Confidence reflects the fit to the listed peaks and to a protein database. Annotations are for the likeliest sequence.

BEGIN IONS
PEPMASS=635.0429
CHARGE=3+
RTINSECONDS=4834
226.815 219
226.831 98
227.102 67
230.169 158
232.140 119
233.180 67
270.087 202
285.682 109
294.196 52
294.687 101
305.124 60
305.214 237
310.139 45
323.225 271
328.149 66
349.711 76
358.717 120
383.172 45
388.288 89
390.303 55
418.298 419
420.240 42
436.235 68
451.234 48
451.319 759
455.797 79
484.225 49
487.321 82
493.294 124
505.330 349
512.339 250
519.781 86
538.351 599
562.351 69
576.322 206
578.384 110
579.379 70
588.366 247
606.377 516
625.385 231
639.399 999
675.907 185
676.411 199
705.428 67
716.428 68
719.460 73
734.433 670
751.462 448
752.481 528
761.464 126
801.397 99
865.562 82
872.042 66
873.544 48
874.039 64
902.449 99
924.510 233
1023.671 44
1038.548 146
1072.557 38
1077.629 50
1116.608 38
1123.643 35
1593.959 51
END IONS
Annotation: 451.319 y1 +K(+304.21); 538.351 y2 +S; 639.399 y3 +T; 752.481 y4 +L; 865.562 y5 +L; 418.298 b1 +(+304.21)-L; 505.330 b2 +S; 606.377 b3 +T; 734.433 b4 +Q; 924.510 b5 +W(+3.99); 1038.548 b6 +N; 487.321 b2-H2O; 588.366 b3-H2O; 716.428 b4-H2O; 390.303 a1; 578.384 a3; 305.124 int(W(+3.99)N); 305.214 whole tag
Suggested sequence: (+304.21)-LSTQW(+3.99)NLLTSK(+304.21) (probable, 90%)
Mods: a TMTpro tag on the N-terminus, oxidation to kynurenine on W5 and a TMTpro tag on K11
Chemical formula: C73[13C]14H145N17[15N]4O25
Monoisotopic mass: 1902.1072 Da
Mass error: -0.2 ppm
Share of listed intensity explained: 55%
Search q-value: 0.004
Source protein: Probable signale peptide (Bd2606, Q6MK10)
Residues: 132-142
Organism: Bdellovibrio bacteriovorus
Neutral mass: 1902.107 Da
Residues the ladder does not order: none

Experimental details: The proteins underwent trypsin digestion. Which instrument? Orbitrap Fusion Lumos.